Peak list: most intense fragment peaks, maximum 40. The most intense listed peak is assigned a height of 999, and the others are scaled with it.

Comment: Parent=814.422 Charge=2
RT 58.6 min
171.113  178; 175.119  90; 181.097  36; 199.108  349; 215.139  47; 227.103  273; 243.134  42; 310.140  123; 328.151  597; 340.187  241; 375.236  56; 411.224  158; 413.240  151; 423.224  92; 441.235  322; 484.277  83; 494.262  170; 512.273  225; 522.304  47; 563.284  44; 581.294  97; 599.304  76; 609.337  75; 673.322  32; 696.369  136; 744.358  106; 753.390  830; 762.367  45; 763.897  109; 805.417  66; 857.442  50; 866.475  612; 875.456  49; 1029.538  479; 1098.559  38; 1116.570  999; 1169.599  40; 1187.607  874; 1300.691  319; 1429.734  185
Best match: TPELASYLGSSFSLR
Estimated probability: 0.99
PTMs: none
Calculated monoisotopic mass: 1626.8253 Da
Explained intensity: 99%
Observed mass: 1626.829 Da
Residues the ladder does not order: S13-L14
Explained peaks:
y1: 175.119
y3: 375.236
y4: 522.304
y5: 609.337
y6: 696.369
y7: 753.390
y8: 866.475
y9: 1029.538
y10: 1116.570
y11: 1187.607
y12: 1300.691
y13: 1429.734
y14++: 763.897
b2: 199.108
b3: 328.151
b4: 441.235
b5: 512.273
b6: 599.304
b7: 762.367
b8: 875.456
y10-H2O: 1098.559
y11-H2O: 1169.599
b2-H2O: 181.097
b3-H2O: 310.140
b4-H2O: 423.224
b5-H2O: 494.262
b6-H2O: 581.294
b7-H2O: 744.358
b8-H2O: 857.442
a2: 171.113
a4: 413.240
a5: 484.277
precursor-H2O++: 805.417
EL-CO internal: 215.139
PE internal: 227.103
EL internal: 243.134
PEL internal: 340.187
PELA internal: 411.224

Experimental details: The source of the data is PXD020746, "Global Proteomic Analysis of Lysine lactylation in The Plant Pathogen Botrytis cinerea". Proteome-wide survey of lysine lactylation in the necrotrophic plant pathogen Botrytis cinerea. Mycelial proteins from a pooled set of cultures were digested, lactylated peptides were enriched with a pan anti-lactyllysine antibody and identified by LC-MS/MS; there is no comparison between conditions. Mycelia grown in YEPD, lysed in urea buffer, TCA/acetone precipitated, trypsin digested, high-pH reverse-phase fractionated, anti-lactyllysine immunoaffinity enriched; nanoLC C18 reversed-phase, Q Exactive Orbitrap data-dependent MS/MS. Sample details: organism: Botrytis cinerea; strain: B05.10; material: mycelium; genotype: wild type; medium: YEPD; extract: anti-lactyllysine enriched tryptic peptides. Digestion: trypsin. Fragmentation: HCD; instrument: Q Exactive HF.